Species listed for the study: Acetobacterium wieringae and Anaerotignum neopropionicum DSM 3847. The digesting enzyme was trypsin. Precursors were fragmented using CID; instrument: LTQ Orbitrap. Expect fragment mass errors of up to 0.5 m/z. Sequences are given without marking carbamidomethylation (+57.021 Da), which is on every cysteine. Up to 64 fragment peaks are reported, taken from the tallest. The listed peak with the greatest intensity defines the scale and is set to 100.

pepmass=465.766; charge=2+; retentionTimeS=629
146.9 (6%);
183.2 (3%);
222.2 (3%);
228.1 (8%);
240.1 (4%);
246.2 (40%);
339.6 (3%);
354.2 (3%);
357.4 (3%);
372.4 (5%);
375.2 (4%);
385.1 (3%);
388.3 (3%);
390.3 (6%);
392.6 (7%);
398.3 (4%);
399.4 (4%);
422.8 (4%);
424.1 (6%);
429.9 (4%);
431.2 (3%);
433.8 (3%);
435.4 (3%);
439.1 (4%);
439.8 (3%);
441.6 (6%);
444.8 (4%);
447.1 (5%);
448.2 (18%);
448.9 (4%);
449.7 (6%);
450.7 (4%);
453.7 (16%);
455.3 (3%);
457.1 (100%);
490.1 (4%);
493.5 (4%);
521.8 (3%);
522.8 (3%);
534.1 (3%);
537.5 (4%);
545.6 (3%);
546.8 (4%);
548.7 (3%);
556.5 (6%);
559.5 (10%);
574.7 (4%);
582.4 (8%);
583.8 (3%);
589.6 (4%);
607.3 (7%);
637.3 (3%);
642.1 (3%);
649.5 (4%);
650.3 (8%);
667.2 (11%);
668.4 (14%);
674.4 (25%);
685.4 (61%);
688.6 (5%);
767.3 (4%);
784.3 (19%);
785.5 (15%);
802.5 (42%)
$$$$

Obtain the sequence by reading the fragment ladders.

The precursor appears at m/z 465.766 with charge 2+; its neutral mass is 929.517 Da.

y-ion ladder, read starting at the C-terminus, from H2O plus a proton (19.018):
y2 246.2: +227.2 = a gap, perhaps A + R, or K/Q + V, or L/I + N
y3 375.2: +129.0 = E
y5 559.5: +184.3 = a gap, perhaps A + L/I, or P + S
y6 674.4: +114.9 = D
y7 802.5: +128.1 = K/Q
Difference between MH+ and the last y ion: 128.0 = K/Q

We read the b series from the N-terminus, starting from a proton (1.007):
b? 372.4: +371.4 = an open gap
b? 556.5: +184.1 = a gap, perhaps A + L/I, or P + S
b? 685.4: +128.9 = E
b? 784.3: +98.9 = V
Going from the last b ion to the whole peptide (MH+ minus water): 128.2 = K/Q

What the steps support is (K/Q)(K/Q)D<gap 184.1>EV(K/Q); they leave the rest open.

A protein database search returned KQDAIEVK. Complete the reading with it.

Gap 184.1 -> AI (184.121)
Calculated mass 929.518 Da; observed 929.517 Da.

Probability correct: 99%
Annotated peaks:
y2	246.2
y3	375.2
y5	559.5
y6	674.4
y7	802.5
b3	372.4
b5	556.5
b6	685.4
b7	784.3
b2-NH3	240.1
b3-H2O	354.2
b6-NH3	668.4
precursor-H2O 2+	457.1